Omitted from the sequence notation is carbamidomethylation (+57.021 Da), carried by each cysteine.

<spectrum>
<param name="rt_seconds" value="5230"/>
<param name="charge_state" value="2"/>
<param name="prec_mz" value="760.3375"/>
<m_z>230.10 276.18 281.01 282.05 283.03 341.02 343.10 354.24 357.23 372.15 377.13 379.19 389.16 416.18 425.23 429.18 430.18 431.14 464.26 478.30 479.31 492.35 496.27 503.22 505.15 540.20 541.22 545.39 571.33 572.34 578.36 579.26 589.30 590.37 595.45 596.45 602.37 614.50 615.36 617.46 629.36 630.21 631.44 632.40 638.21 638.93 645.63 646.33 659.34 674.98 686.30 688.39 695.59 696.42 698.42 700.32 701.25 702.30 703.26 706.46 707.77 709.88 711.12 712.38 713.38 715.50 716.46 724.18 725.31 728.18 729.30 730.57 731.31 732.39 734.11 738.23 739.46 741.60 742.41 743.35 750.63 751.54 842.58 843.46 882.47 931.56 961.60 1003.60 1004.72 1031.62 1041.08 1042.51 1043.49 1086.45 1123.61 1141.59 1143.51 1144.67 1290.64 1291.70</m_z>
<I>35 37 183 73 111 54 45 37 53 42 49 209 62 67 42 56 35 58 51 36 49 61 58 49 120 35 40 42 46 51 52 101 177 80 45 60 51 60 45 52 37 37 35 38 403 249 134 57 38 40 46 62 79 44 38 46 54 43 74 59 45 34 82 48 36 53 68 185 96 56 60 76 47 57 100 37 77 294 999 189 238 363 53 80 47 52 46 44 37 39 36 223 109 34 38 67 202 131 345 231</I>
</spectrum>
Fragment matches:
* 230.10 = b_2
* 377.13 = b_3
* 379.19 = y_3
* 478.30 = b_4
* 492.35 = y_4
* 579.26 = y_5
* 638.21 = b_5
* 739.46 = y_6
* 751.54 = precursor-H2O++
* 882.47 = y_7
* 1042.51 = y_8
* 1043.49 = y_8 iso1
* 1141.59 = b_9
* 1143.51 = y_9
* 1144.67 = y_9 iso1
* 1290.64 = y_10
* 1291.70 = y_10 iso1
What it could be:
* TQFTCE(+14.02)CSIGFR (90%)
Modifications: methylation on E6 | Elemental formula: C64H98N18O21S2 | Theoretical neutral mass: 1518.6595 Da | Mass error: +0.6 ppm | Cleavages seen: 8 of 11 | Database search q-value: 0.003 | Protein match: Nidogen-1 (NID1, P14543) | Protein's organism: Homo sapiens | Precursor neutral mass: 1518.660 Da | Order taken from the database: T1-Q2, G10-R12

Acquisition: The sample was taken from Homo sapiens. The study compares the proteome of ruptured (ulcerated) regions of human carotid atherosclerotic plaques with stable plaque tissue from the same specimens, using the PROTOMAP approach. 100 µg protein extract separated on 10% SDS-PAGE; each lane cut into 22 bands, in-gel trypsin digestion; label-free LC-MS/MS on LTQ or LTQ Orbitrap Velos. Sample conditions: material: carotid atherosclerotic plaque tissue; clinical group: carotid atherosclerosis; method: SDS-PAGE in-gel tryptic digest, label-free LC-MS/MS; fraction: gel band 6. Enzyme: trypsin. Fragmentation was done with CID. MS2 resolution: low (0.5 m/z tolerance).